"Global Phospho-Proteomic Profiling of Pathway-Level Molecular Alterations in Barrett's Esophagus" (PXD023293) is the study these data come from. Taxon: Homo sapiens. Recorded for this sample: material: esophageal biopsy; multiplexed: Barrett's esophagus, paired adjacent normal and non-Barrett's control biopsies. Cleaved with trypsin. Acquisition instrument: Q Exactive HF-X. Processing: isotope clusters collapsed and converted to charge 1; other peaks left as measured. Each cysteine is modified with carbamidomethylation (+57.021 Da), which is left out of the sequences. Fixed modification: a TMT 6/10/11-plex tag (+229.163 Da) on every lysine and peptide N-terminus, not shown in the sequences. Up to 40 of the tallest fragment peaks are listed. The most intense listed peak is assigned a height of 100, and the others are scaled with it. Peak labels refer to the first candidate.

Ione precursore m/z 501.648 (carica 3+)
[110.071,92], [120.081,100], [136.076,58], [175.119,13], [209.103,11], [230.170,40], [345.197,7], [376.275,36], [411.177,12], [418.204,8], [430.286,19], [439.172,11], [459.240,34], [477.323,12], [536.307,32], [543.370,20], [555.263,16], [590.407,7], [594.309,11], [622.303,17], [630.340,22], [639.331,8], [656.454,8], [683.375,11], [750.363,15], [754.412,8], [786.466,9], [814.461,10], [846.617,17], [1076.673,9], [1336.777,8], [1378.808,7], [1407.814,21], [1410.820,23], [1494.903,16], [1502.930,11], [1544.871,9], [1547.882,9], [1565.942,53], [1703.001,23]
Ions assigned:
ion	m/z
intact tag	230.170
y1	376.275
b3	630.340
y2	477.323
precursor	1502.930
b5	814.461
a5	786.466
y3	590.407
Proposed sequence: REDALVLTK
Chance of being right: 90%
Molecular formula: C61[13C]8H121N15[15N]2O19
Monoisotopic mass: 1501.9234 Da
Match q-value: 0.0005
Taxon: Homo sapiens
Measured neutral mass: 1501.922 Da
Order taken from the database: R1-D3, A4-L5